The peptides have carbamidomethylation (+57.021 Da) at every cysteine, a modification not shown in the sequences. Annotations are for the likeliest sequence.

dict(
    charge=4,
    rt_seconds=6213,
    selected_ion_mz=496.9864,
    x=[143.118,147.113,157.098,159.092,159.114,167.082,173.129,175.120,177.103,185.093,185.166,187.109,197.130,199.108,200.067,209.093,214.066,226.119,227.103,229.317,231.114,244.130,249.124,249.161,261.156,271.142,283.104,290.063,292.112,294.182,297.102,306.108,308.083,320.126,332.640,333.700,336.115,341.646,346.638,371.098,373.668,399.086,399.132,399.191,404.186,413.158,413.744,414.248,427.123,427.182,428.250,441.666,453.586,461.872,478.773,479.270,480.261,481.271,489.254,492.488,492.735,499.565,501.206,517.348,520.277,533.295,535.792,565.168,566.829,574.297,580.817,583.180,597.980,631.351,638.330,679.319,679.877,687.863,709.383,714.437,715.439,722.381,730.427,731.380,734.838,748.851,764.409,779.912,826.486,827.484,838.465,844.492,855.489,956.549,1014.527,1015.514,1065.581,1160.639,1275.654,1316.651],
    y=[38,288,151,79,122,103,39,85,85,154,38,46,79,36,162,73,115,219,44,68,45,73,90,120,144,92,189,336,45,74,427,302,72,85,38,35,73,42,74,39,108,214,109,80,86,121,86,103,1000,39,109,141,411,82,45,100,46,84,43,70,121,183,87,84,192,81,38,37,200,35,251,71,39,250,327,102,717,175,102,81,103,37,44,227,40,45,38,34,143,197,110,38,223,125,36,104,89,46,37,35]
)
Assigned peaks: no ion series assigned
Suggested sequence: unassigned
Precursor neutral mass: 1983.916 Da

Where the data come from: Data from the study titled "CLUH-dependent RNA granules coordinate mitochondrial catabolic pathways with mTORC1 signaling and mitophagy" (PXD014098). The sample analysed here came from Mus musculus. Conditions of this sample: material: primary hepatocytes; genotype: liver-specific Cluh knockout. Digested with trypsin. Acquisition: HCD on Q Exactive.